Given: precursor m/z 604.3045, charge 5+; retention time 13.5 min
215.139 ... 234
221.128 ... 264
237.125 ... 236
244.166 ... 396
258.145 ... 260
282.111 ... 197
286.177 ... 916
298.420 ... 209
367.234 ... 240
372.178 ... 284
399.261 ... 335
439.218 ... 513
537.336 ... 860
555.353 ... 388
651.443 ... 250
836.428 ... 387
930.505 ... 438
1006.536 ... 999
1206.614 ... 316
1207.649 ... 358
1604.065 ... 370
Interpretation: TIALVGLGDQDTYSETFAEGIFHIYEK (fairly confident)
Formula: C138H205N31O45 | Monoisotopic mass: 3016.4706 Da | Share of listed intensity explained: 62% | Bond coverage: 8 of 26 | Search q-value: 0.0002
Labelled peaks: b2 (215.139); y2-H2O (258.145); b3 (286.177); b4 (399.261); y3 (439.218); b6-H2O (537.336); b6 (555.353); y6 (836.428); y8 (1006.536); y10 (1206.614)

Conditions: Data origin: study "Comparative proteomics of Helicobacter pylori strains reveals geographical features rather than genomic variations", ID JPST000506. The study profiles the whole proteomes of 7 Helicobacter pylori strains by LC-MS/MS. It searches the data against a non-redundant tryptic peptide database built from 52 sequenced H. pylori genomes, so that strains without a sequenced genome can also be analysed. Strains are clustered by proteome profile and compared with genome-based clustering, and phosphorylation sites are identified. The peptides result from digestion with trypsin.